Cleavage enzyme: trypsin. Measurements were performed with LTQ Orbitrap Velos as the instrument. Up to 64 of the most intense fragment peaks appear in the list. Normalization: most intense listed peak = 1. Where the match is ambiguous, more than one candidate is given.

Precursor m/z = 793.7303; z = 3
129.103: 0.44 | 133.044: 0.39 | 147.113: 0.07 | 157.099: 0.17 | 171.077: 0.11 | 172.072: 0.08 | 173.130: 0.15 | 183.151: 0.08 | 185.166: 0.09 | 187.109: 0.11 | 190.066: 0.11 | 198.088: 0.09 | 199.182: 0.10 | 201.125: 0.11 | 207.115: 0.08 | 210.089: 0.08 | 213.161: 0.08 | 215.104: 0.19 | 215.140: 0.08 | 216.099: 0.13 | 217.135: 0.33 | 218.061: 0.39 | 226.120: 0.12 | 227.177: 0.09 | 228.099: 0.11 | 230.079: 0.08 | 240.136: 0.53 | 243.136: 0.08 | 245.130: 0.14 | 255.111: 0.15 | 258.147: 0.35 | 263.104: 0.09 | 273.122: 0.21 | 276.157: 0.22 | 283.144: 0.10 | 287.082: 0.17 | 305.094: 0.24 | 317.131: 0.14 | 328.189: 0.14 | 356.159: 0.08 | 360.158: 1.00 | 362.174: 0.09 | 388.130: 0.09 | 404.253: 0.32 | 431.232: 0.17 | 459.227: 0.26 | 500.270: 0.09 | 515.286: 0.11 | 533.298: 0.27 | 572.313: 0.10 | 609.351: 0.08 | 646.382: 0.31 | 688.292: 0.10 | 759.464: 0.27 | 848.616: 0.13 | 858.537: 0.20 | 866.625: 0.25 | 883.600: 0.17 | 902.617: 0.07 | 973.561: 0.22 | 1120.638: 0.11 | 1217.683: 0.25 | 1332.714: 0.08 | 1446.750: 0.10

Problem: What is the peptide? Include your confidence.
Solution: GVC[+57.0215]GSTGNTVDNPFDVLLEKEK (confident, 99%)

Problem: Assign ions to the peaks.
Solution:
a2: 129.103
imm C(cam): 133.044
y1: 147.113
b2: 157.099
internal TGN-H2O: 255.111
y2-H2O: 258.147
internal TGN: 273.122
y2: 276.157
internal C[+57.0215]GS-H2O: 287.082
internal C[+57.0215]GS: 305.094
b3: 317.131
internal DVL: 328.189
internal PFD: 360.158
internal FDV: 362.174
y3: 404.253
internal PFDV: 459.227
y4-H2O: 515.286
y4: 533.298
internal PFDVL: 572.313
y10^2: 609.351
y5: 646.382
y6: 759.464
y7: 858.537
y8: 973.561
y9: 1120.638
y10: 1217.683
y12: 1446.750

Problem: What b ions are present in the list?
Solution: b2 and b3.

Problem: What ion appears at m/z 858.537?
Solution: mz=858.537; ion=y7; description=the last 7 residues (VLLEKEK), charge 1+